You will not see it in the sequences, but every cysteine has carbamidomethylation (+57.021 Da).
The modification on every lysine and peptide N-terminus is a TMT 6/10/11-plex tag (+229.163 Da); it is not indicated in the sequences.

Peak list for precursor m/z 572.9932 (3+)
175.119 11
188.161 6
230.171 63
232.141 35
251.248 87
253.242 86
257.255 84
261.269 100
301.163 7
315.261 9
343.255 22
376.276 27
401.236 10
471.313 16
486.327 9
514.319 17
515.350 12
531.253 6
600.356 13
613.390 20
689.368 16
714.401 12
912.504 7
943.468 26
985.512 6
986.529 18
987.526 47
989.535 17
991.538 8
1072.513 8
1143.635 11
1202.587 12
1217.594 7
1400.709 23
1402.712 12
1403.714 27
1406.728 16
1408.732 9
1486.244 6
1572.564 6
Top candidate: IQENNDELRK
Reliability: near certain
PTMs: only the fixed ones; Formula: C67[13C]8H127N19[15N]2O24; Calculated monoisotopic mass: 1715.9572 Da; Share of listed intensity explained: 22%; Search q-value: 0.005; Organism: Mytilus galloprovincialis; Residues whose order the peaks leave open: N5-D6, L8-R9
Fragment ions: 376.276 -> y1; 343.255 -> b1; 471.313 -> b2; 600.356 -> b3; 714.401 -> b4; 943.468 -> b6; 1072.513 -> b7; 515.350 -> y2-NH3; 315.261 -> a1; 230.171 -> tag ion

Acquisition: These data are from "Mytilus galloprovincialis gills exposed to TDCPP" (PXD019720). The sample originates from Mytilus galloprovincialis. Sample details: run type: fraction series; material: gills; mixed conditions: control, solvent control (acetone) and TDCPP 10 µg/L at 7 and 28 days; extract: high pH reversed-phase peptide fraction; fraction: fraction 3. Cleavage enzyme: trypsin. The mass spectrometer used for acquisition was LTQ Orbitrap Elite.